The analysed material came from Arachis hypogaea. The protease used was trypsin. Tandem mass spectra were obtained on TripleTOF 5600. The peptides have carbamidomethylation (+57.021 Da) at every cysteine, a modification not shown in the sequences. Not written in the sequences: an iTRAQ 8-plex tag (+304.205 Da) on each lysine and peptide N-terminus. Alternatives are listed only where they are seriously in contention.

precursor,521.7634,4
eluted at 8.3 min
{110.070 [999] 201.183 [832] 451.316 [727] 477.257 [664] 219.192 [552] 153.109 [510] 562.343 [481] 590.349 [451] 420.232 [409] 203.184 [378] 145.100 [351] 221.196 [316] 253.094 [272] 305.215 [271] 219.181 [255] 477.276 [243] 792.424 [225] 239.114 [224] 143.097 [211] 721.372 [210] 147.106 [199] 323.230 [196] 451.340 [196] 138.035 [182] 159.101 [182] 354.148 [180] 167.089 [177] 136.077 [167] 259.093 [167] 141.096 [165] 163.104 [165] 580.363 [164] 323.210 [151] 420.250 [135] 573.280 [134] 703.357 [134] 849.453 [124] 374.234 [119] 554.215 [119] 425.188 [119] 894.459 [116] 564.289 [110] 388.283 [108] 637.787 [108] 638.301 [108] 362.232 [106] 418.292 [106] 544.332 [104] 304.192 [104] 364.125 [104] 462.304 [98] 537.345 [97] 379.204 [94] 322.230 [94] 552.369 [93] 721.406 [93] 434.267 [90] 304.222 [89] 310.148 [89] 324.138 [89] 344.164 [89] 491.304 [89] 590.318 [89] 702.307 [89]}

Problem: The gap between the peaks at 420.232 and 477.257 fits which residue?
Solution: The two peaks differ by 57.025; this matches glycine (G), residue mass 57.021.

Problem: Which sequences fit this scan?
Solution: {"DGLMATHDEETEK": "99%"}

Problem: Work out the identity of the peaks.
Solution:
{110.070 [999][imm(H)] 201.183 [832][?] 451.316 [727][y1] 477.257 [664][b2] 219.192 [552][?] 153.109 [510][?] 562.343 [481][a3] 590.349 [451][b3] 420.232 [409][b1] 203.184 [378][?] 145.100 [351][?] 221.196 [316][?] 253.094 [272][?] 305.215 [271][?] 219.181 [255][?] 477.276 [243][?] 792.424 [225][b5] 239.114 [224][?] 143.097 [211][?] 721.372 [210][b4] 147.106 [199][?] 323.230 [196][?] 451.340 [196][?] 138.035 [182][?] 159.101 [182][?] 354.148 [180][?] 167.089 [177][?] 136.077 [167][?] 259.093 [167][?] 141.096 [165][?] 163.104 [165][?] 580.363 [164][y2] 323.210 [151][?] 420.250 [135][?] 573.280 [134][b8++] 703.357 [134][?] 849.453 [124][?] 374.234 [119][?] 554.215 [119][?] 425.188 [119][?] 894.459 [116][?] 564.289 [110][?] 388.283 [108][?] 637.787 [108][?] 638.301 [108][y8-NH3++] 362.232 [106][?] 418.292 [106][?] 544.332 [104][?] 304.192 [104][?] 364.125 [104][?] 462.304 [98][?] 537.345 [97][?] 379.204 [94][?] 322.230 [94][?] 552.369 [93][?] 721.406 [93][?] 434.267 [90][?] 304.222 [89][?] 310.148 [89][internal-ATH] 324.138 [89][?] 344.164 [89][?] 491.304 [89][?] 590.318 [89][?] 702.307 [89][?]}